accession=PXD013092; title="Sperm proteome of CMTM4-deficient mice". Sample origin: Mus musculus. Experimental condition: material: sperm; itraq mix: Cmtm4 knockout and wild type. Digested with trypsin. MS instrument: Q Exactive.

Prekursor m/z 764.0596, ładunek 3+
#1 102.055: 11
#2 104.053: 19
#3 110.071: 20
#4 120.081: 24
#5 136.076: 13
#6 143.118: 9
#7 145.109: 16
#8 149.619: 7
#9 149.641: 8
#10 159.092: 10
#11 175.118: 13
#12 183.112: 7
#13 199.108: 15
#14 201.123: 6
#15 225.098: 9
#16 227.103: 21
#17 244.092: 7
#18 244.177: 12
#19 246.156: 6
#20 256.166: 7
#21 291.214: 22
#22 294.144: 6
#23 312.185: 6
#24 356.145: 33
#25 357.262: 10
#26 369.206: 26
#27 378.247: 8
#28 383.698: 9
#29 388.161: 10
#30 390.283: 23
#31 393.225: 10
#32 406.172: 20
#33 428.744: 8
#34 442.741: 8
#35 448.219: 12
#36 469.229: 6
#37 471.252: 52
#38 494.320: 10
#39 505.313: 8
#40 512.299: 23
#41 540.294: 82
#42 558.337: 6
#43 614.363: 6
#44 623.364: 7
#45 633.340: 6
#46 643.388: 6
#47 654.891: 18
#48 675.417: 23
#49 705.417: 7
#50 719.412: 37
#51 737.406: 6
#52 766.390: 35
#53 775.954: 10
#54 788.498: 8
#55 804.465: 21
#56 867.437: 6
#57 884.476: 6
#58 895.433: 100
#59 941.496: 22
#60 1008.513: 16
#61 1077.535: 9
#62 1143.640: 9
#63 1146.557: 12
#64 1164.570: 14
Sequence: (itraq4)-VIHENFGIVEGLMTTVHSY (prob. 0.85)
PTMs: an iTRAQ 4-plex tag on the N-terminus
Elemental formula: C101[13C]3H160N25[15N]O30S
Protein's organism: Mus musculus
Peak identities:
| m/z | ion |
|---|---|
| 406.172 | y3 |
| 244.177 | b1 |
| 357.262 | b2 |
| 494.320 | b3 |
| 623.364 | b4 |
| 312.185 | b4²⁺ |
| 737.406 | b5 |
| 369.206 | b5²⁺ |
| 884.476 | b6 |
| 442.741 | b6²⁺ |
| 941.496 | b7 |
| 471.252 | b7²⁺ |
| 388.161 | y3-H2O |
| 633.340 | b10-NH3²⁺ |
| 102.055 | immonium E |
| 104.053 | immonium M |
| 110.071 | immonium H |
| 120.081 | immonium F |
| 136.076 | immonium Y |
| 145.109 | intact tag |